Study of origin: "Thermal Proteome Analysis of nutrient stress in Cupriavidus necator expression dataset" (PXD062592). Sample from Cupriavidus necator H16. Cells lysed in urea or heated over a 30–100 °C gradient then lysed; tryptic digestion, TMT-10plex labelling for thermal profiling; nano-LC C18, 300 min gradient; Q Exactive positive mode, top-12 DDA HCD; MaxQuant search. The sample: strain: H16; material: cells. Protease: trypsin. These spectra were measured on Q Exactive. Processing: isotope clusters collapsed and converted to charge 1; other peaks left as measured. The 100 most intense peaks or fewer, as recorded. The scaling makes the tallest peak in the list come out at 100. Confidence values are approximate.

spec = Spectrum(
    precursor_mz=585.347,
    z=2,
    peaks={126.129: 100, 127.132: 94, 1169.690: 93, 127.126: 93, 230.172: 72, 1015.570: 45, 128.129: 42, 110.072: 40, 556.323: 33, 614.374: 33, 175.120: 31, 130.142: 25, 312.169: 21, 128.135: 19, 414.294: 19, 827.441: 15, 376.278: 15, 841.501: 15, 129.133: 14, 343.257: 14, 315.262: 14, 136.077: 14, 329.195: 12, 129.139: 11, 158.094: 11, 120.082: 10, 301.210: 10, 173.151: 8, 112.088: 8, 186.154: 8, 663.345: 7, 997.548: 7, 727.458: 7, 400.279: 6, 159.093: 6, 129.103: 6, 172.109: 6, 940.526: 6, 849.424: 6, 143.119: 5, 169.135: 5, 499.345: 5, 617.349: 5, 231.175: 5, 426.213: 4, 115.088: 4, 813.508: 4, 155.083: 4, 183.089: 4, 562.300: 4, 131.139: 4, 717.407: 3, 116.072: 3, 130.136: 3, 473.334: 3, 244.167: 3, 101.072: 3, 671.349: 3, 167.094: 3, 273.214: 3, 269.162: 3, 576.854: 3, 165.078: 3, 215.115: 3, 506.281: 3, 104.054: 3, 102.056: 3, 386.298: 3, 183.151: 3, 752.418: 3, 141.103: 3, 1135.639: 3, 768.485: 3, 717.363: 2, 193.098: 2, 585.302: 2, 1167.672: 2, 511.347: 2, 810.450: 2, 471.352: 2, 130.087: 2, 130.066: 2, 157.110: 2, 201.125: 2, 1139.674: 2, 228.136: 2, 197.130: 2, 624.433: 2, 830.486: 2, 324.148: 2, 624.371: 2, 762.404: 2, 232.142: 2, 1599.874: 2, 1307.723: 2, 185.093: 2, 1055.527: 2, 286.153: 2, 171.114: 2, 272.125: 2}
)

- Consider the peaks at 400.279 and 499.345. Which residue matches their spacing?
  The gap is 99.066, which matches valine (V), residue mass 99.068.

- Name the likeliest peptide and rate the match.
    [+229.1629]-IGVDLNPGR - near certain

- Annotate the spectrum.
  112.088: imm. R-NH3; 126.129: reporter ion; 127.126: reporter ion; 127.132: reporter ion; 128.129: reporter ion; 128.135: reporter ion; 129.133: reporter ion; 129.139: reporter ion; 130.136: reporter ion; 130.142: reporter ion; 131.139: reporter ion; 157.110: y1-H2O; 158.094: y1-NH3; 175.120: y1; 215.115: y2-NH3; 230.172: cleaved tag; 231.175: cleaved tag isotope; 232.142: y2; 272.125: GVD internal; 312.169: y3-NH3; 315.262: a1; 329.195: y3; 343.257: b1; 400.279: b2; 426.213: y4-NH3; 471.352: a3; 499.345: b3; 556.323: y5; 614.374: b4; 671.349: y6; 727.458: b5; 813.508: a6; 827.441: y8; 841.501: b6; 1169.690: prec